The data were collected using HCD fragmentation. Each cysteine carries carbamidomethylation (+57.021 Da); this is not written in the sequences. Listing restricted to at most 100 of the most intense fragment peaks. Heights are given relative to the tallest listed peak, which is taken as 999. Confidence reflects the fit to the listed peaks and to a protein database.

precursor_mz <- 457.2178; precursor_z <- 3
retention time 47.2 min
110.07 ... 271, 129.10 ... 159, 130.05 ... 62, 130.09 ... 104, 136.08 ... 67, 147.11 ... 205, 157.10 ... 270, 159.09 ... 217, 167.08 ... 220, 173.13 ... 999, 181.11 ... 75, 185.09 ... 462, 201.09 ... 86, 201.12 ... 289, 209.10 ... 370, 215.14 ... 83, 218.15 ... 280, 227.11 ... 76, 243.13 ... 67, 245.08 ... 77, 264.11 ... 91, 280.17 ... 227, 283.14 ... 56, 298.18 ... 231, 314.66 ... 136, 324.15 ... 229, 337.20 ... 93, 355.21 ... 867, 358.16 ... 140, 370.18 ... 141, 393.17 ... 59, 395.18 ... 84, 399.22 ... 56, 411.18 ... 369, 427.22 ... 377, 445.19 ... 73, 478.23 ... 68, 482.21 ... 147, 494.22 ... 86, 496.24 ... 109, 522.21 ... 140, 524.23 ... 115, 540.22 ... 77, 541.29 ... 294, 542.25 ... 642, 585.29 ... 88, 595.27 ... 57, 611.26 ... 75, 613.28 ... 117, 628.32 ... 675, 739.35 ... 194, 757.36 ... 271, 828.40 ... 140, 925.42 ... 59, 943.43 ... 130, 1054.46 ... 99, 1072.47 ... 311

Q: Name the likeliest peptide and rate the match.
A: PSIEDAESWHAK (firm, 99%)

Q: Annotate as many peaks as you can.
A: 110.07 is imm H; 129.10 is y1-18; 130.09 is y1-17; 147.11 is y1; 157.10 is a2; 159.09 is imm W; 167.08 is b2-18; 181.11 is internal HA-28; 185.09 is b2; 201.09 is internal AE; 201.12 is y2-17; 209.10 is internal HA; 215.14 is internal IE-28; 218.15 is y2; 243.13 is internal IE; 245.08 is internal ED; 280.17 is b3-18; 298.18 is b3; 314.66 is y5(2+); 324.15 is internal WH; 337.20 is y3-18; 355.21 is y3; 358.16 is y9(3+); 370.18 is y6-18(2+); 393.17 is internal SWH-18; 395.18 is internal WHA; 399.22 is a4; 411.18 is internal SWH; 427.22 is b4; 445.19 is internal SIED; 482.21 is internal SWHA; 524.23 is b5-18; 540.22 is internal ESWH; 541.29 is y4; 542.25 is b5; 585.29 is a6; 595.27 is b6-18; 613.28 is b6; 628.32 is y5; 739.35 is y6-18; 757.36 is y6; 828.40 is y7; 925.42 is y8-18; 943.43 is y8; 1054.46 is y9-18; 1072.47 is y9